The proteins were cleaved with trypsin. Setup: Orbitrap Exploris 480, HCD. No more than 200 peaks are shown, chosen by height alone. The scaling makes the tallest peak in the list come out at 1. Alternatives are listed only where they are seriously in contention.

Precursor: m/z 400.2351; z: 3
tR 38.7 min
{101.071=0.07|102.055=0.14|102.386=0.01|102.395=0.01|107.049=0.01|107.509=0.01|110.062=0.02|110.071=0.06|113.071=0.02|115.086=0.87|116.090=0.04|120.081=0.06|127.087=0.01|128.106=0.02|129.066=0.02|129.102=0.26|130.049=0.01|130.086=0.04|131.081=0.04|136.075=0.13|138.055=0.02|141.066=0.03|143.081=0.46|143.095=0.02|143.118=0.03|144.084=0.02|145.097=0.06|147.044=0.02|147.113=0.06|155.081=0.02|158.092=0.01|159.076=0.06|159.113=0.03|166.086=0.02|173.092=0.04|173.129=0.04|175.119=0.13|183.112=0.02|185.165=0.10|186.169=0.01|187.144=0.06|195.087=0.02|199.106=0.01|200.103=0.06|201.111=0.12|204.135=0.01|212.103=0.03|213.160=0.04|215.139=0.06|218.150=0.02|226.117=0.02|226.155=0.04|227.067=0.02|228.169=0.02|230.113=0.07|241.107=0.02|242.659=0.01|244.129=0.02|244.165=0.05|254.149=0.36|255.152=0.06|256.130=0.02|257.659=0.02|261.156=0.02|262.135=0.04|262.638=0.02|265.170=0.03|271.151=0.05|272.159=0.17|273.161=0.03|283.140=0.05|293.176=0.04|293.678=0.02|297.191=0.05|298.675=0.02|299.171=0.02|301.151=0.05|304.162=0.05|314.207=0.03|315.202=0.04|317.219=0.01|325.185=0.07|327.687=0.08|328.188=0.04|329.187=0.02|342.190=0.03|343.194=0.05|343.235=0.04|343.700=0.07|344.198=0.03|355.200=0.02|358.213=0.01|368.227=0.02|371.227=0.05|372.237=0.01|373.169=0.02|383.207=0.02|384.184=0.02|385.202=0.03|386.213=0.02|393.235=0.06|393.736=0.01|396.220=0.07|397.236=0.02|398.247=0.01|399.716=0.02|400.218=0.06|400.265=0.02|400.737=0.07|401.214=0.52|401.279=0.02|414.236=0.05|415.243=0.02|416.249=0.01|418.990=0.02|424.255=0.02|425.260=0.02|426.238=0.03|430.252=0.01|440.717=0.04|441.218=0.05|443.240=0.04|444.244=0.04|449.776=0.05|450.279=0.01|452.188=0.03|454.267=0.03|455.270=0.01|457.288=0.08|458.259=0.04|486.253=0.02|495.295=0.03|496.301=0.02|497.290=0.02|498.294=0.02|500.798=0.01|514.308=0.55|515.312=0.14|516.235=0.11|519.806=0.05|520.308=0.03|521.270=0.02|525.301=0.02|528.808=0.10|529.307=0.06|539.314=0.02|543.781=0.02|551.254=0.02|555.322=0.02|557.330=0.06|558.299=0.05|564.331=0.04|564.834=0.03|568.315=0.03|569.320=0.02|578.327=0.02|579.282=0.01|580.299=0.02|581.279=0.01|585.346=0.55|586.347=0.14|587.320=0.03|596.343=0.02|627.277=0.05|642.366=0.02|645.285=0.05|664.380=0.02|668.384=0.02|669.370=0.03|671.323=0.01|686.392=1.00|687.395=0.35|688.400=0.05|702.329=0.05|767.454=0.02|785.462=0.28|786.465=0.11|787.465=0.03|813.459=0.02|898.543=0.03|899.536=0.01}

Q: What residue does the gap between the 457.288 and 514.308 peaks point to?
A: The residue matching the gap of 57.020 is glycine (G), residue mass 57.021.

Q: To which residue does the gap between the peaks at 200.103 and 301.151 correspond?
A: The gap equals 101.048 and corresponds to threonine (T), which has a residue mass of 101.048.

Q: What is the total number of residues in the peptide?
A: Residues: 13.

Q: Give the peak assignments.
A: 101.071 internal AG-CO, 115.086 a2+, 116.090 a2+ isotope, 129.066 internal AG, 129.102 y1-H2O+, 130.086 y1-NH3+, 131.081 internal GT-CO, 141.066 internal GT-H2O, 143.081 b2+, 144.084 b2+ isotope, 145.097 internal TA-CO, 147.113 y1+, 155.081 internal TA-H2O, 159.076 internal GT, 173.092 internal TA, 185.165 internal LV-CO, 186.169 internal LV-CO isotope, 187.144 internal TL-CO, 200.103 b3+, 212.103 internal AGT-H2O, 213.160 internal LV, 215.139 internal TL, 226.155 y2-H2O+, 230.113 internal AGT, 244.165 y2+, 254.149 internal GTL-H2O, 255.152 internal GTL-H2O isotope, 257.659 y5++, 271.151 internal GGR, 272.159 internal GTL, 273.161 internal GTL isotope, 283.140 b4-H2O+, 293.176 y6++, 293.678 y6++ isotope, 301.151 b4+, 314.207 internal TLV, 342.190 internal AGGR, 343.194 internal AGTL, 343.700 y7++, 344.198 y7++ isotope, 371.227 internal GTLV, 393.235 y8++, 393.736 y8++ isotope, 396.220 b5-H2O+, 414.236 b5+, 415.243 b5+ isotope, 449.776 y9++, 450.279 y9++ isotope, 457.288 y4+, 495.295 b6-H2O+, 496.301 b6-H2O+ isotope, 514.308 y5+, 515.312 y5+ isotope, 519.806 y11-H2O++, 520.308 y11-H2O++ isotope, 528.808 y11++, 529.307 y11++ isotope, 555.322 y12-H2O++, 564.331 y12++, 564.834 y12++ isotope, 568.315 y6-NH3+, 569.320 y6-NH3+ isotope, 585.346 y6+, 586.347 y6+ isotope, 596.343 b7-H2O+, 668.384 y7-H2O+, 669.370 y7-NH3+, 686.392 y7+, 687.395 y7+ isotope, 688.400 y7+ 2nd isotope, 767.454 y8-H2O+, 785.462 y8+, 786.465 y8+ isotope, 787.465 y8+ 2nd isotope, 898.543 y9+

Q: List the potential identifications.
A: AAGTLVTAGGRPK, near certain
Probably mixed in: VKESLEDPER/3 at m/z 401.21, with 175.119 y1+, 228.169 b2+, 304.162 y2+, 401.214 y3+, 444.244 b4+, 557.330 b5+, 645.285 y5+